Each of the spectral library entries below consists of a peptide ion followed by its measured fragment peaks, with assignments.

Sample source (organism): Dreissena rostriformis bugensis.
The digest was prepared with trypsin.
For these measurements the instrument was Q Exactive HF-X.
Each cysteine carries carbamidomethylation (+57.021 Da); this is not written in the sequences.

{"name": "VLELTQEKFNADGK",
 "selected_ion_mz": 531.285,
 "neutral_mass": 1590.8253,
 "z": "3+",
 "masses": [512.295,722.431,185.165,488.309,260.197,120.081,129.102,329.092,133.043,175.119,204.135,215.139,147.113,625.378,272.124,355.198,361.719,183.149,213.160,243.135,514.293,375.224,307.104,136.076,569.281,102.055,398.114,216.080,288.120,346.119,824.485,101.071,312.178,779.410,169.061,373.209,651.310,110.072,186.088,908.455,425.263,171.113,690.344,489.123,213.088,261.090,1137.563,264.084,357.214,292.078,421.122,143.118,130.086,733.317,230.114,823.482,104.053,681.842,625.823,319.162,504.246,211.145,201.123,157.097],
 "heights": [100,88,82,80,79,65,58,55,53,49,48,41,40,38,34,34,33,31,28,27,24,23,23,23,23,22,21,21,20,20,19,19,19,19,19,19,18,18,17,17,17,15,14,14,14,14,14,13,12,12,12,12,12,12,11,11,11,11,11,11,10,10,10,10],
 "ann": ["","","a2","","","Imm-F","y1-H2O","","","","y2","","y1","","","","","","b2","","","","","","y10^2","Imm-E","","","","","","Imm-Q","","y7","","","y6","","","y8","","","y12^2","","","","y10","","","","","","y1-NH3","","","","","","y11^2","y3","y5","","",""]}
Confidence: 99%

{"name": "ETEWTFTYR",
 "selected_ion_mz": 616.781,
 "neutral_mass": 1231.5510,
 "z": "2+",
 "masses": [990.504,175.119,242.150,129.102,120.081,989.503,159.091,687.345,214.155,173.128,607.324,586.298,201.123,197.128,230.077,674.369,601.333,873.420,545.324,877.410,1033.526,163.071,102.055,544.319,886.462,788.456,244.164,110.071,225.122,213.087,136.075,131.118,147.113,196.144,599.314,787.454,439.229,876.414,130.065,1002.469,387.161,673.358,903.479,988.499,730.374,229.117,202.082,101.071,763.328,199.180,427.185,359.120,902.472,338.182,598.327,1101.533,469.314,185.092,519.257,488.161,195.076,203.103,403.232,518.253],
 "heights": [100,82,61,58,50,45,44,38,35,32,30,28,27,26,25,24,23,23,23,21,20,20,19,19,18,18,18,18,17,17,16,16,16,16,15,15,14,14,14,13,13,13,12,11,11,11,11,10,10,10,10,10,10,10,9,9,9,9,9,9,8,8,8,8],
 "ann": ["","y1","","","Imm-F","","Imm-W","y5","","","","y4","","","","","","y6","","","","","a1","","","","","","","b2-H2O","Imm-Y","","","","","","y3","","","y7","","","","","","","","","","","","","","y2","","","","","","","","a2","",""]}
Confidence: 99%

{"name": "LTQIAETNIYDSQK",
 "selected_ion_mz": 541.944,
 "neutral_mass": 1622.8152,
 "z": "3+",
 "masses": [640.293,136.076,477.230,362.203,129.102,325.187,101.071,343.197,147.113,120.081,187.144,669.320,216.098,753.376,230.114,215.138,197.129,768.384,258.143,130.086,200.139,214.155,102.055,728.470,456.283,201.087,219.149,147.077,279.097,110.071,178.053,142.123,175.119,242.149,582.285,212.103,228.135,210.025,129.066,169.133,527.318,257.160,867.421,284.160,268.165,510.290,622.284,185.128,525.266,130.050,299.173,414.232,243.109,213.087,765.414,275.171,253.093,249.159,327.166,424.220,850.394,311.173,173.092,656.358],
 "heights": [100,63,58,46,45,35,33,32,31,31,31,31,24,23,22,22,20,17,15,15,15,14,13,12,12,12,12,11,11,11,11,10,10,10,10,9,9,9,9,9,9,9,9,9,9,8,8,8,8,8,8,8,8,7,7,7,7,7,7,6,6,6,6,6],
 "ann": ["y5","Imm-Y","y4","y3","y1-H2O","b3-H2O","Imm-Q","b3","y1","","a2","","int. TN","y6","y4-H2O^2","b2","b2-H2O","","y2-NH3","y1-NH3","int. NI-CO","int. QI-CO","Imm-E","","b4","int. AE","","","int. YD","","","","","int. QI","","","int. NI","","","","b5","y2-H2O","y7","","","b5-NH3","y5-H2O","int. IA","","","","int. TQIA","","","","y2","","","","","y7-NH3","","y3-NH3^2","b6"]}
Confidence: 99%

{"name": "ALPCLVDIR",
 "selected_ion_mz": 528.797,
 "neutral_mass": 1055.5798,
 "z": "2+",
 "masses": [288.203,157.133,872.465,775.411,258.091,136.075,615.380,873.383,595.301,436.737,710.327,585.269,185.128,175.119,230.096,120.081,371.175,129.103,245.128,201.124,502.299,358.212,482.216,217.134,115.087,147.113,714.424,403.230,270.183,110.071,280.166,274.121,316.165,207.113,279.097,229.119,143.118,130.065,465.193,260.195,271.177,643.385,133.043,169.097,470.245,488.215,226.118,758.389,486.364,157.096,130.086,301.566,401.256,158.092,429.245,410.497,827.496,373.192,249.159,183.150,116.071,246.128,414.212,171.113],
 "heights": [100,65,45,35,32,31,30,30,23,23,21,21,19,17,15,14,12,11,10,8,8,7,7,7,6,6,6,5,5,5,5,5,5,5,4,4,4,4,4,3,3,3,3,3,3,3,3,3,3,3,3,3,3,3,3,2,2,2,2,2,2,2,2,2],
 "ann": ["y2","a2","y7","y6","int. PC","","y5","","","y7^2","","int. PCLVD","b2","y1","int. PC-CO","","int. LPC","","","int. DI-CO","y4","","","","","","","y3","","","","int. CL","","","","int. DI","","","","","y2-NH3","","Imm-C(cam)","","int. PCLV","int. CLVD","","y6-NH3","","","","","","y1-NH3","","","","int. CLV","","","","int. CL-CO","",""]}
Confidence: 99%

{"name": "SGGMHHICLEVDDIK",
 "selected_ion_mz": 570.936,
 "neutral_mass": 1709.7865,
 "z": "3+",
 "masses": [813.373,129.102,147.113,260.197,136.076,510.267,726.342,130.086,607.238,207.113,625.292,440.681,120.081,102.055,217.082,110.072,175.119,189.087,720.325,758.373,363.199,777.355,330.130,561.743,312.119,199.072,133.043,579.245,589.320,145.061,497.224,718.361,841.410,482.225,426.683,880.352,201.087,991.478,155.118,202.083,993.451,831.447,183.076,201.123,942.416,490.252,319.162,117.066,395.174,274.122,375.232,104.053,235.108,905.407,242.187,304.117,284.125,403.165,389.178,203.122,243.134,210.025,595.306,246.128],
 "heights": [100,70,59,59,55,42,35,32,31,28,27,26,23,23,23,23,22,20,20,19,19,18,18,18,18,17,16,16,16,16,15,15,15,15,14,14,14,13,13,13,12,12,11,11,11,11,11,10,10,10,10,10,10,9,9,9,9,8,8,8,8,8,8,8],
 "ann": ["","y1-H2O","y1","y2","","","","y1-NH3","b6","","","b8^2","","Imm-E","","Imm-H","","","b7","","","","int. VDD","b10^2","","","Imm-C(cam)","a6","y5","b2","b9^2","y6","","","","b8","","y8","","b3","","y7","","","","y4","","a2","","","","Imm-M","","","y2-H2O","","","int. CLE","","","","","",""]}
Confidence: 99%